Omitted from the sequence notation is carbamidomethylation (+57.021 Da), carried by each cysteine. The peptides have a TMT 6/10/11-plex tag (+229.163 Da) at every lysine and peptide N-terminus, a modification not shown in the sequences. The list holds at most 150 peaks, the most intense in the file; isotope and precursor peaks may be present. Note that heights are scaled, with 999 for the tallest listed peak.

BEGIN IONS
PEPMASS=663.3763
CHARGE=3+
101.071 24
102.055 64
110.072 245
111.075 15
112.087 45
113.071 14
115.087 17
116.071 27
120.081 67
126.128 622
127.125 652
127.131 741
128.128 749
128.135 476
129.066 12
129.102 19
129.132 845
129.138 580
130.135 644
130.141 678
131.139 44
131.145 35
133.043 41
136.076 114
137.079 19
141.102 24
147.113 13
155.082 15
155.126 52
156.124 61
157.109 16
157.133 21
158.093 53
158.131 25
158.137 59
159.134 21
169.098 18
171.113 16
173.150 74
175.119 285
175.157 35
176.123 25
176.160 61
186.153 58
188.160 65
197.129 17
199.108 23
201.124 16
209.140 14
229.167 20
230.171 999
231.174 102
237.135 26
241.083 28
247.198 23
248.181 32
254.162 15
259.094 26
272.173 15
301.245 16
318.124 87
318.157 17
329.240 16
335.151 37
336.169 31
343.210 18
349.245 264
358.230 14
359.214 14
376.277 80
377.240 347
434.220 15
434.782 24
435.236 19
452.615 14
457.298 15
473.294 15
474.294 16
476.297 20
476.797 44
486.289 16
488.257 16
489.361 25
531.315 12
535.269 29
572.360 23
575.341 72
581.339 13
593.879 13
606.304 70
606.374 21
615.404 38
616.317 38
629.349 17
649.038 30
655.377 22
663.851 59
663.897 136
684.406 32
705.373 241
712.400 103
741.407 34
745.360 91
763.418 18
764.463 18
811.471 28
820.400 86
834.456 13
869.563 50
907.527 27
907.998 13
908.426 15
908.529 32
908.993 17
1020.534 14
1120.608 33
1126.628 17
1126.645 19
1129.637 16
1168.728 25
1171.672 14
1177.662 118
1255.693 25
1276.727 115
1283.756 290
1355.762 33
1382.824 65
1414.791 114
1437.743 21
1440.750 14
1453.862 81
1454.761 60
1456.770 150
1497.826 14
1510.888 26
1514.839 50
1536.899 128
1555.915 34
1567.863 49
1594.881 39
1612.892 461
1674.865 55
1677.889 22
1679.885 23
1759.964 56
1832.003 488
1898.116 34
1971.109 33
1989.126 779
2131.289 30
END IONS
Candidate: FPTHVKDVATVCR [very high]
Calculated mass: 1987.1079 Da | Precursor error: -0.4 ppm | Share of listed intensity explained: 68% | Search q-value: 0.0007 | Protein: Methionine adenosyltransferase 2 subunit beta (MAT2B, Q9NZL9) | Location: 220-232 | Taxon: Homo sapiens | Precursor neutral mass: 1987.107 Da | Stretches of unproven order: none
Ion assignments: 110.072 imm H, 111.075 imm H isotope, 112.087 imm R-NH3, 120.081 imm F, 126.128 reporter ion, 127.125 reporter ion, 127.131 reporter ion, 128.128 reporter ion, 128.135 reporter ion, 129.132 reporter ion, 129.138 reporter ion, 130.135 reporter ion, 130.141 reporter ion, 131.139 reporter ion, 131.145 reporter ion, 133.043 imm C(cam), 157.109 y1-H2O, 158.093 y1-NH3, 175.119 y1, 176.123 y1 isotope, 230.171 whole tag, 231.174 whole tag isotope, 318.124 y2-NH3, 318.157 internal PTH-H2O, 335.151 y2, 336.169 internal PTH, 349.245 a1, 377.240 b1, 434.220 y3, 435.236 internal PTHV, 474.294 b2, 535.269 y4, 572.360 internal VKD, 575.341 b3, 606.304 y5, 684.406 a4, 705.373 y6, 712.400 b4, 811.471 b5, 820.400 y7, 907.527 internal PTHVKD, 1168.728 b6, 1177.662 y8, 1276.727 y9, 1283.756 b7, 1382.824 b8, 1453.862 b9, 1514.839 y11, 1536.899 b10-H2O

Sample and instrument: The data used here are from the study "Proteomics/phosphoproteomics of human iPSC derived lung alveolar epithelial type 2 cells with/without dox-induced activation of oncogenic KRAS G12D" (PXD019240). Sample organism: Homo sapiens. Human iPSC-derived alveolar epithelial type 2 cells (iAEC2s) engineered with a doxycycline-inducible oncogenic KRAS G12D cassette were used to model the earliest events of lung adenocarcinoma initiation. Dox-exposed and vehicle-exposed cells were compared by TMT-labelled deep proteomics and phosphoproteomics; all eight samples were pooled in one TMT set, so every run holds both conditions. Digestion: trypsin. Recorded on Q Exactive HF-X. Multiply charged fragments may be listed at their singly charged m/z, since the data were charge-deconvoluted.